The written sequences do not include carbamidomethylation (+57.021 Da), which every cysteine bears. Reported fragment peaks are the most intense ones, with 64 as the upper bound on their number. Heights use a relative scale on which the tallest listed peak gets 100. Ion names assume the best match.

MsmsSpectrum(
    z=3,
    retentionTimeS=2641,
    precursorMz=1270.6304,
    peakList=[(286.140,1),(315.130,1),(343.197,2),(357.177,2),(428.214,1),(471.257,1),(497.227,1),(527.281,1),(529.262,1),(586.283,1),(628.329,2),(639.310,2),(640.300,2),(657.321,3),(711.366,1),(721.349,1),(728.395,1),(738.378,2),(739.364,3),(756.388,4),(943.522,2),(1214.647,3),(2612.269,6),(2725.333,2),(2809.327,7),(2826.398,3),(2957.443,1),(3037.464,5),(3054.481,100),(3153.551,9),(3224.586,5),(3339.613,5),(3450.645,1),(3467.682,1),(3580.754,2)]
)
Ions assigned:
- y8, 943.52
- y10, 1214.65
- y22, 2612.27
- y23, 2725.33
- y24, 2826.40
- y25, 2957.44
- y26, 3054.48
- y27, 3153.55
- y28, 3224.59
- y29, 3339.61
- y30, 3467.68
- y31, 3580.75
- b3, 343.20
- b4, 471.26
- b5, 586.28
- b6, 657.32
- b7, 756.39
- y26-NH3, 3037.46
- y30-NH3, 3450.65
- b6-H2O, 639.31
- b6-NH3, 640.30
- b7-H2O, 738.38
- b7-NH3, 739.36
- a7, 728.40
- internal DAV, 286.14
- internal QDA, 315.13
- internal LQD, 357.18
- internal LQDA, 428.21
Putative peptide: TQLQDAVPMTLGQEFETYALMIDRDIEQVLDAR - good, 90%
PTMs: none
Formula: C165H265N43O56S2
Theoretical neutral mass: 3808.8652 Da
Share of listed intensity explained: 92%
Source protein: Aspartate ammonia-lyase (AA977_02990, A0A1A9HDY7)
Location: 185-217
Neutral mass: 3808.869 Da
Order not shown by the fragments: T1-Q2, G12-D23, R24-D25, I26-R33

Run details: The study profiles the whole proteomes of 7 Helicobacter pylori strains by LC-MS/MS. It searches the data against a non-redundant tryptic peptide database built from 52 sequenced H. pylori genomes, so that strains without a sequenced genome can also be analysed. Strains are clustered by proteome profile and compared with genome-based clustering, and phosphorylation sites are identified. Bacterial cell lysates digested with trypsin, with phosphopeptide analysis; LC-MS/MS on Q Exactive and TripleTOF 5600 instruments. Sample details: organism: Helicobacter pylori. Proteolysis was carried out with trypsin.